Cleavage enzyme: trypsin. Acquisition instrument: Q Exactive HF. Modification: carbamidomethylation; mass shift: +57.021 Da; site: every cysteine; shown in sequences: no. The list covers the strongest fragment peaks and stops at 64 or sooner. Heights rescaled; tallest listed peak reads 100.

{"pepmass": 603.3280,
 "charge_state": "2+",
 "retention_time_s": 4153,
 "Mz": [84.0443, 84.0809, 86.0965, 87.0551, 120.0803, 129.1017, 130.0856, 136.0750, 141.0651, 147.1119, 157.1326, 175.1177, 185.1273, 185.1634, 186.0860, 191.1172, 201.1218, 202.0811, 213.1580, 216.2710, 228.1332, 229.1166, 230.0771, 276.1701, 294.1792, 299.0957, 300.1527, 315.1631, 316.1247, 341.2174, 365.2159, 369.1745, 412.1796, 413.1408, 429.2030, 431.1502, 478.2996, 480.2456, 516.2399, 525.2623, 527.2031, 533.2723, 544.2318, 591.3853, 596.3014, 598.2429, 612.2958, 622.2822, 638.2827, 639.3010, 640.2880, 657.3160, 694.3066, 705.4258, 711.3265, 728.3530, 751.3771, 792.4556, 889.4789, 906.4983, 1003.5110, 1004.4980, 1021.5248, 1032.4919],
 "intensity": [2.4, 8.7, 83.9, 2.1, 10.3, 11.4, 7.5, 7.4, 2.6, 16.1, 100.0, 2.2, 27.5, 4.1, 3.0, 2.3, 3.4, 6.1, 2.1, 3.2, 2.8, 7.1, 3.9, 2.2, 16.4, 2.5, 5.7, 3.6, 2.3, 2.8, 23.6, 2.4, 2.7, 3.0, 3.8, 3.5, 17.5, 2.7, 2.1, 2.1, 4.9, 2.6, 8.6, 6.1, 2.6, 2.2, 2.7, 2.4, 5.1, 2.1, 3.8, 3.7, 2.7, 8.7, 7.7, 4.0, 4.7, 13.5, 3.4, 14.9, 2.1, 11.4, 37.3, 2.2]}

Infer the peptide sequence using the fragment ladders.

Precursor m/z 603.3280, charge 2+, neutral mass 1204.641 Da.

y ions, from the C-terminus, starting at water plus a proton (19.018):
y1 147.1119: +128.0941 = K
y2 294.1792: +147.0673 = F
y3 365.2159: +71.0367 = A
y4 478.2996: +113.0837 = L/I
y5 591.3853: +113.0857 = L/I
y6 705.4258: +114.0405 = N
y7 792.4556: +87.0298 = S
y8 906.4983: +114.0427 = N
y9 1021.5248: +115.0265 = D
Remainder from the last y ion to MH+: 184.12 = a mass that would fit A + L/I

b series, reading in from the N-terminus, initial value a proton (1.007):
b2 185.1273: +184.1200 = a mass that would fit A + L/I
b3 300.1527: +115.0254 = D
b(n) 728.3530: +428.2003 = a gap that this step does not resolve

Reading, N- to C-terminus: <gap 184.1200>DNSNLLAFK (unresolved stretches are given as masses). Any L could be I.

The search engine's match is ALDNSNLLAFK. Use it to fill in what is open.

AL weighs 184.121, for the gap of 184.1200.
The whole peptide comes to 1204.645 Da, against 1204.641 measured.

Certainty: firm, 99%
Assignments: 147.1119 [y1], 294.1792 [y2], 365.2159 [y3], 478.2996 [y4], 591.3853 [y5], 705.4258 [y6], 792.4556 [y7], 906.4983 [y8], 1021.5248 [y9], 185.1273 [b2], 300.1527 [b3], 728.3530 [b7], 129.1017 [y1-H2O], 130.0856 [y1-NH3], 276.1701 [y2-H2O], 889.4789 [y8-NH3], 1003.5110 [y9-H2O], 1004.4980 [y9-NH3], 598.2429 [b6-NH3], 711.3265 [b7-NH3], 157.1326 [a2], 201.1218 [internal LD-CO], 202.0811 [internal NS], 228.1332 [internal NL], 229.1166 [internal LD], 230.0771 [internal DN], 315.1631 [internal SNL], 316.1247 [internal NSN], 341.2174 [internal NLL], 429.2030 [internal NSNL], 431.1502 [internal DNSN], 84.0809 [imm. K-NH3], 86.0965 [imm. L/I], 87.0551 [imm. N], 120.0803 [imm. F]